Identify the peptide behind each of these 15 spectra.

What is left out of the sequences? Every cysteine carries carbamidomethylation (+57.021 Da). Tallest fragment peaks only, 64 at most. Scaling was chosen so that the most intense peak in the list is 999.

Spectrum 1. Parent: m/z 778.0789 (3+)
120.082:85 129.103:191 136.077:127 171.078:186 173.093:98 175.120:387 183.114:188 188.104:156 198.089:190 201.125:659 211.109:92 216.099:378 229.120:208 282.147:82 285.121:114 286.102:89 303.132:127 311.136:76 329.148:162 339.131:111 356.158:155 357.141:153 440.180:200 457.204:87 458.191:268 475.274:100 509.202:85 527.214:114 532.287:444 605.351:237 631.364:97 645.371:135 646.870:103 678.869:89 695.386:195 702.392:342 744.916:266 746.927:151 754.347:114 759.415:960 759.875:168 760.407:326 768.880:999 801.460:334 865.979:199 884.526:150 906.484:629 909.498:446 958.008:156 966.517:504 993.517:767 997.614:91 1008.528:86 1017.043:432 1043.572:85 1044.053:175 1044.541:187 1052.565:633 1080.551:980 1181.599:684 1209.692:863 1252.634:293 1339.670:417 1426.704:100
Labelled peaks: y1 = 175.120 | a2 = 201.125 | b2-H2O = 211.109 | b2 = 229.120 | b3-H2O = 282.147 | int(TNS-H2O) = 285.121 | int(TNS) = 303.132 | y12²⁺ = 695.386 | y13²⁺ = 744.916 | y14²⁺ = 801.460 | y15²⁺ = 865.979 | y16²⁺ = 909.498 | y17-NH3²⁺ = 958.008 | y17²⁺ = 966.517 | y18-NH3²⁺ = 1008.528 | y18²⁺ = 1017.043 | y19-NH3²⁺ = 1044.053 | y19²⁺ = 1052.565
Possible sequences:
1. EVATNSELVQSGKSEISELRR (probable)
Formula: C96H166N30O37 | Share of listed intensity explained: 29% | Bond coverage: 9 of 20

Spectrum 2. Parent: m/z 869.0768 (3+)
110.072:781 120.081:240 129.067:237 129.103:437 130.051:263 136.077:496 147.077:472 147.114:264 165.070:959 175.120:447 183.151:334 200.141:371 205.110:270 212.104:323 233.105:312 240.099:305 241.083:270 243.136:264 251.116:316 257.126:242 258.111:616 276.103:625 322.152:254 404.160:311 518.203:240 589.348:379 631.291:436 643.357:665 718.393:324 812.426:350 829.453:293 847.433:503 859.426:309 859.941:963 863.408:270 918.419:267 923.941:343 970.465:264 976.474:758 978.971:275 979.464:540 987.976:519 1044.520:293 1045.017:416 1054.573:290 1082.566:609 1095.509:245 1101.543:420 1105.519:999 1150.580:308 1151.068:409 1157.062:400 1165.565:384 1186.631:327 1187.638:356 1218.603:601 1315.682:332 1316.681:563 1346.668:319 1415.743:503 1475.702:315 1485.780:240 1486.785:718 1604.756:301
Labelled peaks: y1-H2O = 129.103 | y1 = 147.114 | b2-CH4SO = 212.104 | b2 = 276.103 | b3 = 404.160 | b4 = 518.203 | y5 = 589.348 | b5 = 631.291 | y6 = 718.393 | y7 = 847.433 | y14²⁺ = 859.426 | p-NH3³⁺ = 863.408 | y15²⁺ = 923.941 | y8 = 976.474 | y16-H2O²⁺ = 978.971 | y16-NH3²⁺ = 979.464 | y16²⁺ = 987.976 | y17²⁺ = 1044.520 | y17²⁺+i = 1045.017 | y18²⁺ = 1101.543 | y9 = 1105.519 | y19-NH3²⁺ = 1157.062 | y19²⁺ = 1165.565 | y10 = 1218.603 | y11 = 1346.668 | y12 = 1475.702 | y13 = 1604.756
Possible sequences:
1. M(ox)QQNIQELEEQLEEEESARQK (secure)
Formula: C105H173N31O44S | Share of listed intensity explained: 43% | Bond coverage: 16 of 20 | Species: Homo sapiens

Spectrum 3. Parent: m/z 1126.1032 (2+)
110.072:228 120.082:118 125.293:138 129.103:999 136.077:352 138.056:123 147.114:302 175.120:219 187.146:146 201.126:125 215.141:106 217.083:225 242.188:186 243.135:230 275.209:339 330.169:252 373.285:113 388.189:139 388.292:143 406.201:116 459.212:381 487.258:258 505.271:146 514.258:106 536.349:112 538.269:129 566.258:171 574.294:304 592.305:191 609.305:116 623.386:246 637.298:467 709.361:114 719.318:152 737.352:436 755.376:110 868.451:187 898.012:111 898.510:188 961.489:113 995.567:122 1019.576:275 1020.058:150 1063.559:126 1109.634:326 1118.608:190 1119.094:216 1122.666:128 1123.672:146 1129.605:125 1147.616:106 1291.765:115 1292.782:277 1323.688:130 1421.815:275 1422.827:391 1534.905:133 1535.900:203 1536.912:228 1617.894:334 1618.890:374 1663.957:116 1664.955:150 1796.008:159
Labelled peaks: y1-H2O = 129.103 | imm Y = 136.077 | y1 = 147.114 | b2 = 217.083 | y2 = 275.209 | b3 = 330.169 | y3 = 388.292 | b4 = 459.212 | y11 = 1291.765
Possible sequences:
1. TDLEMQIEGLKEELAYLKK (probable)
Formula: C100H167N23O33S | Share of listed intensity explained: 23% | Bond coverage: 7 of 18 | Species: Homo sapiens

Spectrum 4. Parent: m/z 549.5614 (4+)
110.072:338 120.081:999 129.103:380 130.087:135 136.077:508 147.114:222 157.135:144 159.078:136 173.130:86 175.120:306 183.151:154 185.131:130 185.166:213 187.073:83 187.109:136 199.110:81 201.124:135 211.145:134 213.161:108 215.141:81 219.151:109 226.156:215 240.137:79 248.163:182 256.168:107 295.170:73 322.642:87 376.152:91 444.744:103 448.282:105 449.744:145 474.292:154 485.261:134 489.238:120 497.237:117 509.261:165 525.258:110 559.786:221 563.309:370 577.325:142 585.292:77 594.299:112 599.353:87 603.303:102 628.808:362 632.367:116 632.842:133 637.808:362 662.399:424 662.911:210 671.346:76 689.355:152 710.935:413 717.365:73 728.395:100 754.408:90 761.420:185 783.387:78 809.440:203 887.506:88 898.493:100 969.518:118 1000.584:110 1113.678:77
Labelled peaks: imm H = 110.072 | y1-H2O = 129.103 | y1-NH3 = 130.087 | y1 = 147.114 | y12³⁺ = 474.292 | b5-H2O = 497.237 | y11²⁺ = 662.399 | y12²⁺ = 710.935 | y7 = 887.506 | y8 = 1000.584 | y9 = 1113.678
Possible sequences:
1. QEAVSM(ox)IPPLLLNVRPHHK (probable)
Formula: C98H163N29O26S | Share of listed intensity explained: 22% | Bond coverage: 6 of 18 | Species: Homo sapiens

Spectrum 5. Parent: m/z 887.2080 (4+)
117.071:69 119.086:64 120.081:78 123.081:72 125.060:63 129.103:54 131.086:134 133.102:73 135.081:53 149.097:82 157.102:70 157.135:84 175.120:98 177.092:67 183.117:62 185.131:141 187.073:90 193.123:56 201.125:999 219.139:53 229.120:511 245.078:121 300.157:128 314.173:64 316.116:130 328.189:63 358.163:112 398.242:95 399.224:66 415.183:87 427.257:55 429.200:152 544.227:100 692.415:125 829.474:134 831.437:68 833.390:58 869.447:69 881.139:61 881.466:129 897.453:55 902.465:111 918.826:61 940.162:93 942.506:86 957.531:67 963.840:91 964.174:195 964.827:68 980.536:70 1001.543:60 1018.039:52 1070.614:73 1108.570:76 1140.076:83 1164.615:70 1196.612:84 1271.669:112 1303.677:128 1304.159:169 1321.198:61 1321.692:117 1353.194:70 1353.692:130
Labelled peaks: imm F = 120.081 | int(LA-CO) = 157.135 | y1 = 175.120 | int(LA) = 185.131 | int(AD) = 187.073 | a2 = 201.125 | b2 = 229.120 | int(DE) = 245.078 | b3 = 300.157 | int(ELA) = 314.173 | int(ADE) = 316.116 | int(LVD) = 328.189 | int(DEL) = 358.163 | int(ALVD) = 399.224 | b4 = 415.183 | int(ELAL) = 427.257 | int(LADE) = 429.200 | b5 = 544.227 | y6 = 692.415 | y7 = 829.474 | y14²⁺ = 833.390 | y22³⁺ = 869.447 | y15²⁺ = 897.453 | y23³⁺ = 902.465 | y24³⁺ = 940.162 | y8 = 957.531 | y25³⁺ = 963.840 | y25³⁺+i = 964.174 | y26³⁺ = 1001.543 | y17²⁺ = 1018.039 | y9 = 1070.614 | y19²⁺ = 1140.076 | y20-CH4SO²⁺ = 1164.615 | y20²⁺ = 1196.612 | y22-CH4SO²⁺ = 1271.669 | y22²⁺ = 1303.677 | y23-CH4SO²⁺ = 1321.198 | y23-CH4SO²⁺+i = 1321.692 | y23²⁺ = 1353.194 | y23²⁺+i = 1353.692
Possible sequences:
1. DLADELALVDVIEDKLKGEM(ox)M(ox)DLQHGSLFLR (secure)
Formula: C154H253N39O52S2 | Share of listed intensity explained: 73% | Bond coverage: 18 of 30 | Species: Homo sapiens

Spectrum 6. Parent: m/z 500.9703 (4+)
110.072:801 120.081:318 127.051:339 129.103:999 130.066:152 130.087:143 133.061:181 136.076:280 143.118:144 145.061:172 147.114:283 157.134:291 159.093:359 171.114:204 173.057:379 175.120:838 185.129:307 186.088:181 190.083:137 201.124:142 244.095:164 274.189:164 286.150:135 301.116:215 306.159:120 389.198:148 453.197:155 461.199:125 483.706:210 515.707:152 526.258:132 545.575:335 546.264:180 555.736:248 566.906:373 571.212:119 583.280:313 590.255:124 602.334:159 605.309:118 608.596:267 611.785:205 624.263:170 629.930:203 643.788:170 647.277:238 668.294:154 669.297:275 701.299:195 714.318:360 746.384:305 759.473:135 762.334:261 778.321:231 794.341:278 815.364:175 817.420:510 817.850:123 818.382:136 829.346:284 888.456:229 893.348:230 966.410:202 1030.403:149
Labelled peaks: imm H = 110.072 | a2 = 143.118 | imm W = 159.093 | b2 = 171.114 | y1 = 175.120 | int(GDQ) = 301.116 | y2 = 306.159 | y3-CH4SO = 389.198 | y3 = 453.197 | y8-CH4SO²⁺ = 483.706 | y8²⁺ = 515.707 | y4-CH4SO = 526.258 | y5-CH4SO = 583.280 | y4 = 590.255 | y10-CH4SO²⁺ = 611.785 | y15³⁺ = 629.930 | y10²⁺ = 643.788 | y5 = 647.277 | y11-CH4SO²⁺ = 669.297 | y11²⁺ = 701.299 | y6-CH4SO = 714.318 | y12-CH4SO²⁺ = 762.334 | y6 = 778.321 | y12²⁺ = 794.341 | y7-CH4SO = 829.346 | y7 = 893.348 | y8-CH4SO = 966.410 | y8 = 1030.403
Possible sequences:
1. IGDQWDKQHDMGHM(ox)MR (probable)
2. IGDQWDKQHDMGHMM(ox)R (outside chance)
Formula: C82H125N27O26S3 | Share of listed intensity explained: 45% | Bond coverage: 13 of 15 | Species: Homo sapiens

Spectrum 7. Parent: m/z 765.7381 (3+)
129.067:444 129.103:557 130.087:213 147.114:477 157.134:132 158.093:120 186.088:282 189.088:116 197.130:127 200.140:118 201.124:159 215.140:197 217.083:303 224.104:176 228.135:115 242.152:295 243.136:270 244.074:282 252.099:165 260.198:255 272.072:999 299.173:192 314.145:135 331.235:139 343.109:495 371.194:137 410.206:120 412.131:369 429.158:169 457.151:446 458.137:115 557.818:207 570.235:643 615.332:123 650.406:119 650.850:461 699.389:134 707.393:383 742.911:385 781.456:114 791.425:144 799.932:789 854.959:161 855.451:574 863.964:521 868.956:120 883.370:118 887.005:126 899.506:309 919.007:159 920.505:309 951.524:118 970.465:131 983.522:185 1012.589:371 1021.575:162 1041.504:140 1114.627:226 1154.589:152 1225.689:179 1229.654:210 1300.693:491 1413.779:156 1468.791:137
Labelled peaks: y1-H2O = 129.103 | y1-NH3 = 130.087 | y1 = 147.114 | a2 = 189.088 | y3-NH3²⁺ = 200.140 | b2 = 217.083 | y5 = 650.406 | y13²⁺ = 781.456 | y15-CH4SO²⁺ = 887.005 | y15²⁺ = 919.007 | y16-CH4SO²⁺ = 951.524 | y16²⁺ = 983.522 | y8 = 1021.575
Possible sequences:
1. TDLEM(ox)QIEGLKEELAYLRK (probable)
Formula: C100H167N25O34S | Share of listed intensity explained: 17% | Bond coverage: 7 of 18 | Species: Homo sapiens

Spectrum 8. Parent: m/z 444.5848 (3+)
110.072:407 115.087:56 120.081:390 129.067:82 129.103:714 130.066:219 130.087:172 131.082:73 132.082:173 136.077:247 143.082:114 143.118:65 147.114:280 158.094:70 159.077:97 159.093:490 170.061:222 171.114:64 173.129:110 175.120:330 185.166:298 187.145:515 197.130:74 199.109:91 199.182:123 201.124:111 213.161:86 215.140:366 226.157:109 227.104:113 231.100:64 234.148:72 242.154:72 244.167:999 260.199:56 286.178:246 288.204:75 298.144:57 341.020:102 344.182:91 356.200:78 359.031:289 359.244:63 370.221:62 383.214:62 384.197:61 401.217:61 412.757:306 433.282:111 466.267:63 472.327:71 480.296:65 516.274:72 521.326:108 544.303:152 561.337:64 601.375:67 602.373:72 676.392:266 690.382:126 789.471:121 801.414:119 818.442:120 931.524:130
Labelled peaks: y1-H2O = 129.103 | y1-NH3 = 130.087 | y1 = 147.114 | imm W = 159.093 | y2-NH3 = 201.124 | b3-H2O = 383.214 | b3 = 401.217 | y4 = 433.282 | y8²⁺ = 466.267 | y5 = 561.337 | y6 = 690.382 | y7-NH3 = 801.414 | y7 = 818.442 | y8 = 931.524
Possible sequences:
1. WTLLQEQKSAK (secure)
Formula: C60H98N16O18 | Share of listed intensity explained: 24% | Bond coverage: 6 of 10 | Species: Homo sapiens

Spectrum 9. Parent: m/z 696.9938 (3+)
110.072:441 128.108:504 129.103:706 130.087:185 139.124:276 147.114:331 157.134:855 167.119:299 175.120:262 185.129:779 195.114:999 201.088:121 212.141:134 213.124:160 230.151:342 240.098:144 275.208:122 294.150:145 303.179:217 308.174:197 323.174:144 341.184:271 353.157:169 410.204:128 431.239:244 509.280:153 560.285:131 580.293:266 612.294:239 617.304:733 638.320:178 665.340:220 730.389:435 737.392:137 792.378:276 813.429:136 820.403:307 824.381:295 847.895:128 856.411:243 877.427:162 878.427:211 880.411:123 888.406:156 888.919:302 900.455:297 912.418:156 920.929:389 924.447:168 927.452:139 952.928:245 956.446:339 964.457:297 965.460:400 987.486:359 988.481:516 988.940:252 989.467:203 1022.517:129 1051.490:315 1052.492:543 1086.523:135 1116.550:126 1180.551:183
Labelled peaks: y1-H2O = 129.103 | y1-NH3 = 130.087 | y1 = 147.114 | a2 = 157.134 | b2-H2O = 167.119 | b2 = 185.129 | y2 = 275.208 | y4 = 509.280 | y5 = 638.320 | y6 = 737.392 | y13-CH4SO²⁺ = 792.378 | y13²⁺ = 824.381 | y14-CH4SO²⁺ = 856.411 | y14²⁺ = 888.406 | y15-CH4SO²⁺ = 920.929 | y15²⁺ = 952.928
Possible sequences:
1. LAEQAERYDEM(ox)VESM(ox)KK (secure)
Formula: C86H141N23O33S2 | Share of listed intensity explained: 29% | Bond coverage: 8 of 16 | Species: Homo sapiens

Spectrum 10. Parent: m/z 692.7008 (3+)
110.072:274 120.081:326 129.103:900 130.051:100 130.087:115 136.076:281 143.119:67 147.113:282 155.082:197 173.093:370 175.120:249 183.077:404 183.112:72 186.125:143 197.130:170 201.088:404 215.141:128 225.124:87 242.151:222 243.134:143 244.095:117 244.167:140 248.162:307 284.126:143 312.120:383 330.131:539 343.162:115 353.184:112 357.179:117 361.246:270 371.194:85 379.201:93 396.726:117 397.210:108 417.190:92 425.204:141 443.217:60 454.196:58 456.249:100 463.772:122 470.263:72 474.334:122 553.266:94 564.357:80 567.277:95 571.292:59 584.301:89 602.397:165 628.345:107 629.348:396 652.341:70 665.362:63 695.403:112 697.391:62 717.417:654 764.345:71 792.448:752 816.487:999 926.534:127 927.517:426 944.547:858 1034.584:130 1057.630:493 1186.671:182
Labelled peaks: imm H = 110.072 | imm F = 120.081 | imm Y = 136.076 | y1 = 175.120 | y6²⁺ = 396.726 | b4-H2O = 417.190 | y4 = 564.357 | y5 = 695.403 | b7-H2O = 764.345 | y6 = 792.448 | y9 = 1034.584
Possible sequences:
1. EPAHLM(ox)SLFGGKPMIIYR (probable)
Formula: C95H150N24O24S2 | Share of listed intensity explained: 17% | Bond coverage: 5 of 17 | Species: Bos taurus

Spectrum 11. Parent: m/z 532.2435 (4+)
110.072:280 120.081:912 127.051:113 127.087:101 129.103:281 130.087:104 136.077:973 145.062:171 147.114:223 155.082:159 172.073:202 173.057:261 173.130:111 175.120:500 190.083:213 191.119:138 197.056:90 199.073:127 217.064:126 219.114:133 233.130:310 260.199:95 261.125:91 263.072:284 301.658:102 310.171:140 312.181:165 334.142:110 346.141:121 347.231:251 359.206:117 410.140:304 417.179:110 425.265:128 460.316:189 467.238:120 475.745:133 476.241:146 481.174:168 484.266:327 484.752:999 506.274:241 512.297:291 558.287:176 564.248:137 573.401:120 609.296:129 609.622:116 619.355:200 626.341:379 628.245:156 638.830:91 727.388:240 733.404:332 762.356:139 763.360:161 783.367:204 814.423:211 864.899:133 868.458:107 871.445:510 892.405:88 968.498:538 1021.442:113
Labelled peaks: imm H = 110.072 | imm F = 120.081 | imm Y = 136.077 | a2 = 145.062 | b2 = 173.057 | y1 = 175.120 | y3 = 359.206 | y4 = 506.274 | y5 = 619.355 | y10²⁺ = 638.830 | y6 = 733.404 | y12²⁺ = 783.367 | y13²⁺ = 864.899
Possible sequences:
1. DGQPYCEKDYHNLFSPR (secure)
Formula: C93H132N26O30S | Share of listed intensity explained: 31% | Bond coverage: 9 of 16 | Species: Homo sapiens

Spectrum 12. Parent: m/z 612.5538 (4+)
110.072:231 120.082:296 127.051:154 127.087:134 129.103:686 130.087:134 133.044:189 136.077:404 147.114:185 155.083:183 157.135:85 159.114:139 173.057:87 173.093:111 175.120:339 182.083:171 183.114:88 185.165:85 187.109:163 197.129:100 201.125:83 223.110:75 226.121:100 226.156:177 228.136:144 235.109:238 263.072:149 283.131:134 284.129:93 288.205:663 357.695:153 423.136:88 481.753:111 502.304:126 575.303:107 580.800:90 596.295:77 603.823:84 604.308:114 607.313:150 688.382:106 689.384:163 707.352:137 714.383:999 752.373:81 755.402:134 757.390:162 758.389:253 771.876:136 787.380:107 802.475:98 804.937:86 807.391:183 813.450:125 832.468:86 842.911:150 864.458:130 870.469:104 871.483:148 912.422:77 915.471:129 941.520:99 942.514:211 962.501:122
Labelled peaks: b2 = 173.057 | y1 = 175.120 | y2 = 288.205 | y6²⁺ = 357.695 | y4 = 502.304 | y6 = 714.383 | y7 = 813.450 | y15²⁺ = 864.458
Possible sequences:
1. GDM(ox)DVSVPKVEGEM(ox)KVPDVDIR (probable)
Formula: C102H171N27O38S2 | Share of listed intensity explained: 24% | Bond coverage: 7 of 21 | Species: Homo sapiens

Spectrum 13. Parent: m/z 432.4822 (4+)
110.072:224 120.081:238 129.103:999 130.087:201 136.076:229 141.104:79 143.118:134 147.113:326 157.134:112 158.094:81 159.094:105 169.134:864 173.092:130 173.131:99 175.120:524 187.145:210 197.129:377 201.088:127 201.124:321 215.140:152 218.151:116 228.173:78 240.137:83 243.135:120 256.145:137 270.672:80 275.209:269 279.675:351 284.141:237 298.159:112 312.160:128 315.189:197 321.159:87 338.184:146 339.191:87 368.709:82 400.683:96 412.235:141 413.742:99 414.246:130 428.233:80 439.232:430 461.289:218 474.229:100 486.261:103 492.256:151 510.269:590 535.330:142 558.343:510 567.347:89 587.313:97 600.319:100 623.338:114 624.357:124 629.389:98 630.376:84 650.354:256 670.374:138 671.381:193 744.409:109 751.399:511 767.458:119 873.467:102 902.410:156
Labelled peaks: y1-H2O = 129.103 | y1-NH3 = 130.087 | y1 = 147.113 | imm W = 159.094 | a2 = 169.134 | b2 = 197.129 | y2 = 275.209 | y4²⁺ = 279.675 | y5²⁺ = 315.189 | int(PWK) = 412.235 | y3 = 461.289 | int(EKDL) = 486.261 | b9²⁺ = 492.256 | y4 = 558.343 | y6 = 744.409
Possible sequences:
1. PVTEKDLAEDAPWKK (secure)
Formula: C78H123N19O25 | Share of listed intensity explained: 38% | Bond coverage: 7 of 14 | Species: Homo sapiens

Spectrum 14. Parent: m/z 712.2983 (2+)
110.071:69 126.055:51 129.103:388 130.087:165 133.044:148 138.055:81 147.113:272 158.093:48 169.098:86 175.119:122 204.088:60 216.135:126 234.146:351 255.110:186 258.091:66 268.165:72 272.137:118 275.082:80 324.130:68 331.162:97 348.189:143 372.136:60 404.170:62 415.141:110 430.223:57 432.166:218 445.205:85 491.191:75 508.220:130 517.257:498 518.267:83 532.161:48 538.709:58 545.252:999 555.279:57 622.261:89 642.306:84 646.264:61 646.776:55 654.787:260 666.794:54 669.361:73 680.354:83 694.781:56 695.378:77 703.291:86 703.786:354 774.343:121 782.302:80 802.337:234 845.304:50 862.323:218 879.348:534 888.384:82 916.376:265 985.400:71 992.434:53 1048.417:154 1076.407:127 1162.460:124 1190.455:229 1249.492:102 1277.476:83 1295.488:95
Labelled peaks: y1-H2O = 129.103 | y1-NH3 = 130.087 | imm C(cam) = 133.044 | y1 = 147.113 | y2-H2O = 216.135 | y2 = 234.146 | b2-NH3 = 255.110 | int(PC) = 258.091 | b2 = 272.137 | int(CN) = 275.082 | y3-NH3 = 331.162 | y3 = 348.189 | int(PCN) = 372.136 | a3 = 404.170 | b3-NH3 = 415.141 | int(RCL) = 430.223 | b3 = 432.166 | y4-NH3 = 491.191 | y4 = 508.220 | a4 = 517.257 | b8²⁺ = 538.709 | b4 = 545.252 | y5 = 622.261 | b5 = 642.306 | y10²⁺ = 654.787 | p-H2O²⁺ = 703.291 | p-NH3²⁺ = 703.786 | a6 = 774.343 | y6 = 782.302 | b6 = 802.337 | y7-NH3 = 862.323 | y7 = 879.348 | a7 = 888.384 | b7 = 916.376 | y8 = 992.434 | a8 = 1048.417 | b8 = 1076.407 | a9 = 1162.460 | b9 = 1190.455 | a10 = 1249.492 | b10 = 1277.476
Possible sequences:
1. DRCLPCNCNSK (secure)
Formula: C53H90N20O20S3 | Share of listed intensity explained: 83% | Bond coverage: 10 of 10 | Species: Homo sapiens

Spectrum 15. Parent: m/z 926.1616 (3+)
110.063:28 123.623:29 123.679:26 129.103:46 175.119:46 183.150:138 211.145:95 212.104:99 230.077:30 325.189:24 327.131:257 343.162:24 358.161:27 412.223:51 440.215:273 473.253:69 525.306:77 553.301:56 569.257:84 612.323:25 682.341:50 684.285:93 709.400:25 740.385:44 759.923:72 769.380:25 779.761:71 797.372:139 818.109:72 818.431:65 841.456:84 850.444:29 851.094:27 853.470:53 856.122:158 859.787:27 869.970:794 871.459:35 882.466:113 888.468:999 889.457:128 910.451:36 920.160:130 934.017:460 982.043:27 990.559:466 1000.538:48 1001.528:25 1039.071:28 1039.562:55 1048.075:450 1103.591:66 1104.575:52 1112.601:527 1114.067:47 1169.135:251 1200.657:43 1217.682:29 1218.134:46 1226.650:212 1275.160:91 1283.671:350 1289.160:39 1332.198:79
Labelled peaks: y1 = 175.119 | a2 = 183.150 | b2 = 211.145 | int(PN) = 212.104 | int(ND) = 230.077 | b3 = 325.189 | int(PND) = 327.131 | int(NDL) = 343.162 | int(DLE) = 358.161 | a4 = 412.223 | b4 = 440.215 | y4 = 473.253 | a5 = 525.306 | b5 = 553.301 | int(PNDLE) = 569.257 | y5-NH3 = 612.323 | b6 = 682.341 | int(PNDLED) = 684.285 | y12²⁺ = 709.400 | y6-NH3 = 740.385 | y13²⁺ = 759.923 | a7 = 769.380 | b7 = 797.372 | y14²⁺ = 841.456 | y7-NH3 = 853.470 | y22³⁺ = 856.122 | y15²⁺ = 869.970 | b16-H2O²⁺ = 871.459 | y23³⁺ = 888.468 | b8 = 910.451 | p-H2O³⁺ = 920.160 | y16²⁺ = 934.017 | y17-NH3²⁺ = 982.043 | y17²⁺ = 990.559 | y8-NH3 = 1000.538 | b18-H2O²⁺ = 1001.528 | y18-H2O²⁺ = 1039.071 | y18-NH3²⁺ = 1039.562 | y18²⁺ = 1048.075 | y19-H2O²⁺ = 1103.591 | y19²⁺ = 1112.601 | y20²⁺ = 1169.135 | y10-NH3 = 1200.657 | y10 = 1217.682 | y21-NH3²⁺ = 1218.134 | y21²⁺ = 1226.650 | y22-NH3²⁺ = 1275.160 | y22²⁺ = 1283.671 | y23²⁺ = 1332.198
Possible sequences:
1. LPNDLEDLKGYTSLSLFLQRPNSR (secure)
Formula: C123H198N34O39 | Share of listed intensity explained: 90% | Bond coverage: 15 of 23 | Species: Homo sapiens

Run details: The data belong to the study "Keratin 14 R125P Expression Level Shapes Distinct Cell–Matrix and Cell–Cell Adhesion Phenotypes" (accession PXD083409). The sample is from Homo sapiens. Cells grown 72 h, crosslinked with DTBP, lysed in RIPA, cell bodies washed off, adhesion complexes scraped, acetone-precipitated, in-gel trypsin digested; nanoLC-MS/MS (UltiMate 3000, Q Exactive HF, 60 min gradient), Mascot/Scaffold spectral counting. For digestion, trypsin was used. Source instrument: Q Exactive HF.